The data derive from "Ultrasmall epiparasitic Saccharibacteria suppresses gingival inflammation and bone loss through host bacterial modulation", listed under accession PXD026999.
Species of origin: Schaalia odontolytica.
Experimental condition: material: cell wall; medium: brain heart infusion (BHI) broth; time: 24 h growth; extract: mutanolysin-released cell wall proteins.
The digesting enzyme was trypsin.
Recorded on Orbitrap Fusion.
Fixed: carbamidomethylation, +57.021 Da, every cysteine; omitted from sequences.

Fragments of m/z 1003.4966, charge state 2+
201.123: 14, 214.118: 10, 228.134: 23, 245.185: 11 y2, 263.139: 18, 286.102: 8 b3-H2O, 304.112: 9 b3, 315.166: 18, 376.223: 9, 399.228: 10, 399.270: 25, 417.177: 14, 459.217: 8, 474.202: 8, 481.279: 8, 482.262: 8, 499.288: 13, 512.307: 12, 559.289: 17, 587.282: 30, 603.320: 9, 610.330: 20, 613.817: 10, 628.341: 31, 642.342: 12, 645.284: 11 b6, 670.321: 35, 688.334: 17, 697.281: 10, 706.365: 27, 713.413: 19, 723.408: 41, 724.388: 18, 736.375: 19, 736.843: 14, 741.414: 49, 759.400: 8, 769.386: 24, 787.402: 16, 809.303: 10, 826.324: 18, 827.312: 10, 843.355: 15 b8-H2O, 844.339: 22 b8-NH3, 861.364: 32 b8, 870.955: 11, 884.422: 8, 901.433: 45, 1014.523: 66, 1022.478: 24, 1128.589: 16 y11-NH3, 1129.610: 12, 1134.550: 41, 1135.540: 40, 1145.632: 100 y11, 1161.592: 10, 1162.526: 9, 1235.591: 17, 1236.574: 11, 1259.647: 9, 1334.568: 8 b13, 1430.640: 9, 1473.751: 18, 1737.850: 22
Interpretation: SESLNNSEPGFDGITVNLL
Estimated probability: 0.70
Next best: none
Observed mass: 2004.979 Da